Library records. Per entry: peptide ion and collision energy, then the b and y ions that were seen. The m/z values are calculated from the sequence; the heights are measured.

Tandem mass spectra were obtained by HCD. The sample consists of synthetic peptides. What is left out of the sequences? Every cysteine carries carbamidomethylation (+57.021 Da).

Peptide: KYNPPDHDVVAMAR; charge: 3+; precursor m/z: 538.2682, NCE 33
(136.074 20) imm Y;(175.119 51) y1;(246.156 5) y2;(252.134 1) b4(2+);(274.155 7) y5(2+)
(292.166 7) b2;(377.197 7) y3;(406.208 11) b3;(426.704 10) b7(2+);(448.234 39) y4
(449.732 14) y8(2+);(484.217 49) b8(2+);(507.245 4) y9(2+);(533.751 9) b9(2+);(547.302 44) y5
(555.772 26) y10(2+);(583.285 4) b10(2+);(600.314 1) b5;(604.298 100) y11(2+);(618.804 2) b11(2+)
(646.370 31) y6;(661.320 11) y12(2+);(715.341 11) b6;(742.851 5) y13(2+);(761.397 29) y7
(898.456 6) y8;(1013.483 3) y9;(1110.536 9) y10;(1207.589 2) y11

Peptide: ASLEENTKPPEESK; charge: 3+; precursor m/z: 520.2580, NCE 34
(147.113 19) y1;(159.076 25) b2;(234.145 20) y2;(343.671 10) y6(2+);(363.187 4) y3
(407.719 2) y7(2+);(458.243 3) y8(2+);(515.264 12) y9(2+);(579.786 23) y10(2+);(589.283 16) y5
(644.307 44) y11(2+);(663.315 2) b12(2+);(686.336 100) y6;(700.849 32) y12(2+);(744.365 23) y13(2+)
(814.430 8) y7;(915.478 6) y8;(1029.521 5) y9;(1158.564 4) y10

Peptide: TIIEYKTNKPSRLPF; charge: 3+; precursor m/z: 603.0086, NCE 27
(166.086 1) y1;(215.139 29) b2;(263.139 3) y2;(328.223 3) b3;(358.708 5) y6(2+)
(376.223 1) y3;(422.756 1) y7(2+);(457.266 1) b4;(479.777 1) y8(2+);(530.301 2) y9(2+)
(546.308 1) b9(2+);(594.348 4) y10(2+);(619.356 1) y5;(675.880 14) y11(2+);(716.401 17) b12(2+)
(716.409 17) y6;(740.401 26) y12(2+);(772.943 1) b13(2+);(796.943 100) y13(2+);(844.504 1) y7
(853.485 2) y14(2+);(958.547 1) y8;(1059.595 2) y9;(1091.609 1) b9;(1187.690 1) y10

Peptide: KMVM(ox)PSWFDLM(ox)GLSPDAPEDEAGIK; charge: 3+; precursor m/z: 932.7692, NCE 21
(147.113 5) y1;(317.218 2) y3;(359.211 4) b3;(388.255 2) y4;(429.714 4) y8(2+)
(506.247 14) b4;(517.298 2) y5;(571.272 68) y11(2+);(614.788 37) y12(2+);(626.299 6) b10(2+)
(632.325 2) y6;(690.331 2) b6;(699.816 15) b11(2+);(728.327 25) b12(2+);(761.368 1) y7
(773.359 7) y15(2+);(784.869 32) b13(2+);(828.385 65) b14(2+);(829.901 8) y16(2+);(858.420 27) y8
(876.912 2) b15(2+);(929.457 10) y9;(960.948 2) y18(2+);(969.944 8) b17(2+);(1023.479 4) b8
(1044.484 7) y10;(1138.506 4) b9;(1140.505 2) b20(2+);(1141.537 100) y11;(1146.031 2) y21(2+)
(1219.548 2) y22(2+);(1228.569 46) y12;(1251.590 7) b10;(1269.082 2) y23(2+);(1341.653 3) y13
(1398.675 11) y14;(1455.647 3) b12;(1545.710 2) y15;(1568.731 7) b13;(1655.763 12) b14

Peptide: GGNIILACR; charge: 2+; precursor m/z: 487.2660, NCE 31
(115.050 6) b2;(175.119 6) y1;(229.093 39) b3;(316.681 1) y5(2+);(335.150 5) y2
(342.177 17) b4;(406.187 24) y3;(455.261 4) b5;(519.271 79) y4;(568.345 1) b6
(632.355 100) y5;(745.439 11) y6;(859.482 1) y7

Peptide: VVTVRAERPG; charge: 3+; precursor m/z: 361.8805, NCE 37
(173.092 62) y2;(199.144 7) b2;(329.193 15) y3;(343.191 7) y6(2+);(392.725 18) y7(2+)
(443.249 100) y8(2+);(458.236 9) y4;(492.783 70) y9(2+);(529.273 47) y5;(685.374 1) y6
(784.442 1) y7

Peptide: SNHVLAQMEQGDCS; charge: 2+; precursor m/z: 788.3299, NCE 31
(106.050 1) y1;(202.082 1) b2;(266.081 91) y2;(339.141 75) b3;(375.698 3) b7(2+)
(381.107 7) y3;(438.129 9) y4;(438.210 100) b4;(441.219 5) b8(2+);(505.740 6) b9(2+)
(551.294 70) b5;(566.188 20) y5;(569.769 1) b10(2+);(598.280 3) b11(2+);(622.331 63) b6
(655.793 2) b12(2+);(695.230 5) y6;(750.389 68) b7;(826.271 5) y7;(881.430 37) b8
(954.329 2) y8;(1010.472 35) b9;(1025.366 2) y9;(1138.531 16) b10;(1195.552 7) b11
(1310.579 17) b12

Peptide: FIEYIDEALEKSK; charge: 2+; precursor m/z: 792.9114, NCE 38
(147.113 6) y1;(234.145 28) y2;(261.160 100) b2;(362.240 42) y3;(390.202 54) b3
(460.240 1) y8(2+);(491.282 35) y4;(516.782 2) y9(2+);(553.266 8) b4;(598.314 2) y10(2+)
(604.366 25) y5;(662.835 1) y11(2+);(666.350 1) b5;(675.404 24) y6;(719.377 1) y12(2+)
(804.446 22) y7;(919.473 45) y8;(1032.557 24) y9;(1195.620 20) y10;(1324.663 19) y11
(1437.747 1) y12;(1438.710 1) b12

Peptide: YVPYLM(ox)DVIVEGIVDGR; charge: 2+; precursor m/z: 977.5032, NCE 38
(175.119 9) y1;(232.140 100) y2;(263.139 8) b2;(347.167 10) y3;(360.192 5) b3
(446.236 10) y4;(559.320 4) y5;(616.341 43) y6;(745.384 29) y7;(844.452 51) y8
(846.437 5) y15(2+);(957.536 64) y9;(1056.605 30) y10;(1171.632 34) y11;(1318.667 5) y12
(1431.751 4) y13

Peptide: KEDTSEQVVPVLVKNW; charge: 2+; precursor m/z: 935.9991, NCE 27
(205.097 8) y1;(258.145 1) b2;(319.140 20) y2;(373.172 9) b3;(447.235 51) y3
(459.214 2) b8(2+);(474.219 2) b4;(508.748 6) b9(2+);(546.303 19) y4;(557.275 7) b10(2+)
(606.809 7) b11(2+);(659.388 14) y5;(663.351 7) b12(2+);(690.294 8) b6;(712.885 5) b13(2+)
(758.456 2) y6;(818.353 8) b7;(833.954 44) b15(2+);(855.509 66) y7;(917.421 29) b8
(954.577 14) y8;(1016.490 100) b9;(1053.646 3) y9;(1113.542 2) b10;(1181.704 3) y10
(1212.611 19) b11;(1325.695 18) b12;(1424.763 20) b13;(1498.826 2) y13

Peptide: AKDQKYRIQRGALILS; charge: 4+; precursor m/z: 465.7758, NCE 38
(106.050 90) y1;(200.139 23) b2;(219.134 16) y2;(315.166 19) b3;(429.914 1) b10(3+)
(445.746 1) b7(2+);(448.921 7) b11(3+);(472.600 25) b12(3+);(510.295 51) b13(3+);(515.979 2) y13(3+)
(547.990 6) b14(3+);(571.320 2) b5;(644.368 6) b10(2+);(645.388 2) y11(2+);(672.878 7) b11(2+)
(708.397 90) b12(2+);(764.939 100) b13(2+);(821.481 10) b14(2+)

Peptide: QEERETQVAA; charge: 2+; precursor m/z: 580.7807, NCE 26
(161.092 40) y2;(260.160 8) y3;(451.204 100) b7(2+);(500.738 46) b8(2+);(536.257 25) b9(2+)
(773.342 15) b6;(901.401 53) b7;(1000.469 47) b8